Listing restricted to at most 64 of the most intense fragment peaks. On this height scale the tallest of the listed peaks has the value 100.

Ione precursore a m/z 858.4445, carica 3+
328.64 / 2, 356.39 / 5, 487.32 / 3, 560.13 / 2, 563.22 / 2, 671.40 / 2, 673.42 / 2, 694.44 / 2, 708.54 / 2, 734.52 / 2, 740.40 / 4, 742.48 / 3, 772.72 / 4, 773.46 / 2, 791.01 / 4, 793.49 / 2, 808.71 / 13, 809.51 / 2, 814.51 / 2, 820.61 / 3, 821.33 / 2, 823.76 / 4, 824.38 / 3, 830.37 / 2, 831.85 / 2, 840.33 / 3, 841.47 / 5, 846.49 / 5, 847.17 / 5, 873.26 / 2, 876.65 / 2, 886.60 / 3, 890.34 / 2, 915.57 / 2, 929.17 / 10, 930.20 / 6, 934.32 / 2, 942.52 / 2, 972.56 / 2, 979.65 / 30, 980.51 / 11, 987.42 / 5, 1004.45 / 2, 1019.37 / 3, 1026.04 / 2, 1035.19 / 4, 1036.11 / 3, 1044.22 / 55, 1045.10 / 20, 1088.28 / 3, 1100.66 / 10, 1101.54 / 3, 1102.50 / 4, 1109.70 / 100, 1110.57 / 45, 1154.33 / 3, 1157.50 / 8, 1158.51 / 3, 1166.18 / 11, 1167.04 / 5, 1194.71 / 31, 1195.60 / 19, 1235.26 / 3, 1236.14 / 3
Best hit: NAGLMETQLAEAQVLLEEETKQK
Probability correct: 0.90
Mods: none; Chemical formula: C109H185N29O40S; Error: +2.4 ppm; Share of listed intensity explained: 51%; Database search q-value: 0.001; From protein: Myosin heavy chain, non-muscle (BEMITA_LOCUS4363, A0A9P0CAJ2); Organism: Bemisia tabaci; Measured neutral mass: 2572.312 Da
Peak assignments:
328.64 / 2 (?), 356.39 / 5 (?), 487.32 / 3 (?), 560.13 / 2 (?), 563.22 / 2 (?), 671.40 / 2 (?), 673.42 / 2 (?), 694.44 / 2 (?), 708.54 / 2 (y12 2+), 734.52 / 2 (?), 740.40 / 4 (?), 742.48 / 3 (?), 772.72 / 4 (?), 773.46 / 2 (?), 791.01 / 4 (?), 793.49 / 2 (?), 808.71 / 13 (y14 2+), 809.51 / 2 (?), 814.51 / 2 (?), 820.61 / 3 (?), 821.33 / 2 (?), 823.76 / 4 (?), 824.38 / 3 (?), 830.37 / 2 (?), 831.85 / 2 (?), 840.33 / 3 (?), 841.47 / 5 (?), 846.49 / 5 (?), 847.17 / 5 (?), 873.26 / 2 (?), 876.65 / 2 (?), 886.60 / 3 (?), 890.34 / 2 (?), 915.57 / 2 (?), 929.17 / 10 (y16 2+), 930.20 / 6 (?), 934.32 / 2 (?), 942.52 / 2 (?), 972.56 / 2 (?), 979.65 / 30 (y17 2+), 980.51 / 11 (?), 987.42 / 5 (?), 1004.45 / 2 (?), 1019.37 / 3 (?), 1026.04 / 2 (?), 1035.19 / 4 (?), 1036.11 / 3 (?), 1044.22 / 55 (y18 2+), 1045.10 / 20 (?), 1088.28 / 3 (?), 1100.66 / 10 (y9-NH3 or y19-H2O 2+), 1101.54 / 3 (?), 1102.50 / 4 (?), 1109.70 / 100 (y19 2+), 1110.57 / 45 (?), 1154.33 / 3 (?), 1157.50 / 8 (?), 1158.51 / 3 (?), 1166.18 / 11 (y20 2+), 1167.04 / 5 (?), 1194.71 / 31 (y21 2+), 1195.60 / 19 (?), 1235.26 / 3 (?), 1236.14 / 3 (?)

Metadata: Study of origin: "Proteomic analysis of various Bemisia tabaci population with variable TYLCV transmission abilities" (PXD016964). Source organism: Bemisia tabaci. The sample: material: whole adult insects; medium: cotton seedlings. The protease here was trypsin. MS used: LTQ Orbitrap Velos. Low-resolution MS/MS; allow 0.5 m/z on fragment masses.